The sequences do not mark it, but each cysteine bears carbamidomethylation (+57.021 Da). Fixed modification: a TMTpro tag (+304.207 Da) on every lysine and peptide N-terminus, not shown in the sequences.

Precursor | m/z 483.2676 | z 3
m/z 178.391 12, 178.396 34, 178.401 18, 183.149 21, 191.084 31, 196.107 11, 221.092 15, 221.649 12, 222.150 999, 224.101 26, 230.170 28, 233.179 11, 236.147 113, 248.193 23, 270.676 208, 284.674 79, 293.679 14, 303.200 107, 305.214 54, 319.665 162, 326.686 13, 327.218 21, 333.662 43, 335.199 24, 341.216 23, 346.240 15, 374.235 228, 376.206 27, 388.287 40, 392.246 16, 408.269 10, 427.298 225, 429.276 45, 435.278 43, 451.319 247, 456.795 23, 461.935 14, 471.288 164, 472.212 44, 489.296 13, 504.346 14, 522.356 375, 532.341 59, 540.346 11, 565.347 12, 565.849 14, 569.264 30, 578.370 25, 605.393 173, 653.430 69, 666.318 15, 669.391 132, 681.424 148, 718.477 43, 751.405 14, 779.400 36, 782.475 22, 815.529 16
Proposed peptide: S(ph)PPLM(ox)AK
How sure: firm, 99%
Competing matches: -
Modifications: phosphorylation on S1 and oxidation on M5
Elemental formula: C49[13C]14H109N10[15N]4O19PS
Calculated mass: 1446.7803 Da
Mass error: +0.5 ppm
Intensity explained: 38%
Cleavages seen: 6 of 6
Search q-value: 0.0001
Precursor neutral mass: 1446.781 Da
Interpreted peaks: 303.20 -> y(3)-CH4SO++, 305.21 -> tag ion, 326.69 -> y(3)-NH3++, 335.20 -> y(3)++, 451.32 -> y(1), 461.94 -> precursor-CH4SO+++, 471.29 -> b(2)-H3PO4, 472.21 -> b(1), 504.35 -> y(2)-H2O, 522.36 -> y(2), 569.26 -> b(2), 605.39 -> y(3)-CH4SO, 666.32 -> b(3), 669.39 -> y(3), 681.42 -> b(4)-H3PO4, 718.48 -> y(4)-CH4SO, 751.41 -> a(4), 779.40 -> b(4), 782.48 -> y(4), 815.53 -> y(5)-CH4SO

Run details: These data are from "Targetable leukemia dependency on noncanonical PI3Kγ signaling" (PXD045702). Sample source (organism): Homo sapiens. Conditions of this sample: extract: phosphopeptide enrichment (Fe-NTA). The digesting enzyme was trypsin. The measurements used Orbitrap Fusion Lumos as the mass spectrometer and HCD for fragmentation.